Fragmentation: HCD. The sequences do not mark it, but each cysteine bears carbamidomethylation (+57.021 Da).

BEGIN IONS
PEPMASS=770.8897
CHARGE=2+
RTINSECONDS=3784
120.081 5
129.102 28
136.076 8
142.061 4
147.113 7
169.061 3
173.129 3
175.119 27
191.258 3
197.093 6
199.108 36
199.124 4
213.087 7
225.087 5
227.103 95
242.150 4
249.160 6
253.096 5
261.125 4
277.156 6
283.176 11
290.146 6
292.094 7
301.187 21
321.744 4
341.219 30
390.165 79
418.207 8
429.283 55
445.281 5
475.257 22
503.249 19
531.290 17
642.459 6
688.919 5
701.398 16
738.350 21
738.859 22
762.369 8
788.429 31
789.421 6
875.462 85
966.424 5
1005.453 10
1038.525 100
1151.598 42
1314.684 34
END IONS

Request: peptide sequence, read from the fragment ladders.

In neutral form, the 2+ precursor at m/z 770.8897 has a mass of 1539.765 Da.

The y series is read from the C-terminus and starts from water plus a proton (19.018):
y1 175.119: +156.101 = R
y2 290.146: +115.027 = D
y3 418.207: +128.061 = Q
y4 531.290: +113.083 = L/I
y6 701.398: +170.108 = a gap consistent with A + V, or G + L/I
y7 788.429: +87.031 = S
y8 875.462: +87.033 = S
y9 1038.525: +163.063 = Y
y10 1151.598: +113.073 = L/I
MH+ minus the last y ion: 389.17 = a gap that this step does not resolve

b ions, from the N-terminus, starting at a proton (1.007):
b2 227.103: +226.096 = a gap consistent with E + P
b3 390.165: +163.062 = Y
b4 503.249: +113.084 = L/I

That gives (226.096 Da)YLYSS(170.108 Da)LQDR; these steps do not settle the rest. L = Leu or Ile.

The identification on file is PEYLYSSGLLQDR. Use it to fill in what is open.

PE accounts for the 226.096 gap (calc. 226.095).
GL accounts for the 170.108 gap (calc. 170.106).
The whole peptide comes to 1539.757 Da, against 1539.765 measured.

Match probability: 0.99
Marked peaks: 175.119 y(1) | 290.146 y(2) | 418.207 y(3) | 531.290 y(4) | 701.398 y(6) | 788.429 y(7) | 875.462 y(8) | 1038.525 y(9) | 1151.598 y(10) | 1314.684 y(11) | 227.103 b(2) | 390.165 b(3) | 503.249 b(4) | 199.108 a(2) | 475.257 a(4) | 762.369 precursor-NH3²⁺ | 242.150 internal LQ | 249.160 internal YL-CO | 277.156 internal YL | 136.076 imm. Y